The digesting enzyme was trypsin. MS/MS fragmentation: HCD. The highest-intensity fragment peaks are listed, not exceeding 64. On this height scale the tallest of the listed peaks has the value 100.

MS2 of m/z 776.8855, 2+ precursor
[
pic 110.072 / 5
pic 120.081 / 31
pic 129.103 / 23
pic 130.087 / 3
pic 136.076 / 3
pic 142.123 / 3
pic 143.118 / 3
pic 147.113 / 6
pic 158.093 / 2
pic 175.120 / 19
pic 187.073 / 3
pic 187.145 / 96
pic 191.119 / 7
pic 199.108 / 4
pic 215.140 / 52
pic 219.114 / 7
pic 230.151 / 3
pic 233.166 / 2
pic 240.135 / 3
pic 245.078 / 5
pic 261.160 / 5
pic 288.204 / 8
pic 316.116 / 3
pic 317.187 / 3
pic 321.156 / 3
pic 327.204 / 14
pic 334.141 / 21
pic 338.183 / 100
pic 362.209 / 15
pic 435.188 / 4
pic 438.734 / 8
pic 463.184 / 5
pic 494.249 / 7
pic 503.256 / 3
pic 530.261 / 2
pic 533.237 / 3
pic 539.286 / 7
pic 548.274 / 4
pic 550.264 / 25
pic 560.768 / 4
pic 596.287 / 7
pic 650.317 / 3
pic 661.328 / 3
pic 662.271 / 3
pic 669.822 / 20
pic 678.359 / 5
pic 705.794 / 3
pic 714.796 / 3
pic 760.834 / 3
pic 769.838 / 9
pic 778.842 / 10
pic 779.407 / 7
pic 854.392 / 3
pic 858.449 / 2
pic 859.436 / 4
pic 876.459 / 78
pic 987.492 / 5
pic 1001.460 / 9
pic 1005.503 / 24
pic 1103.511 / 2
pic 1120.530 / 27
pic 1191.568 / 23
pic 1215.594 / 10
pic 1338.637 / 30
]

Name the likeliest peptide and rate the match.
TIFADEPTKPDYR
Chance of being right: 99%

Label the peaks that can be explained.
120.081 [F immonium], 136.076 [Y immonium], 158.093 [y1-NH3+], 175.120 [y1+], 187.073 [internal AD], 187.145 [a2+], 191.119 [internal FA-CO], 199.108 [internal PT], 215.140 [b2+], 219.114 [internal FA], 230.151 [internal TK], 233.166 [internal IF-CO], 245.078 [internal DE], 261.160 [internal IF], 316.116 [internal ADE], 321.156 [y2-NH3+], 327.204 [internal PTK], 334.141 [internal FAD], 338.183 [y2+], 362.209 [b3+], 438.734 [y7++], 463.184 [internal FADE], 494.249 [y8-H2O++], 503.256 [y8++], 530.261 [b5-H2O+], 533.237 [y4-NH3+], 539.286 [internal PTKPD], 548.274 [b5+], 550.264 [y4+], 560.768 [y9++], 596.287 [y10++], 661.328 [y5-NH3+], 669.822 [y11++], 678.359 [y5+], 779.407 [y6+], 858.449 [y7-H2O+], 859.436 [y7-NH3+], 876.459 [y7+], 987.492 [y8-H2O+], 1005.503 [y8+], 1103.511 [y9-NH3+], 1120.530 [y9+], 1191.568 [y10+], 1215.594 [b11+], 1338.637 [y11+]

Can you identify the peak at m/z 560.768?
mz=560.768; ion=y9++; description=the last 9 residues (DEPTKPDYR), charge 2+

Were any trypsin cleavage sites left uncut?
No.

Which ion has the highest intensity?
Ion y2+ is the peak at m/z 338.183: the last 2 residues (YR), charge 1+.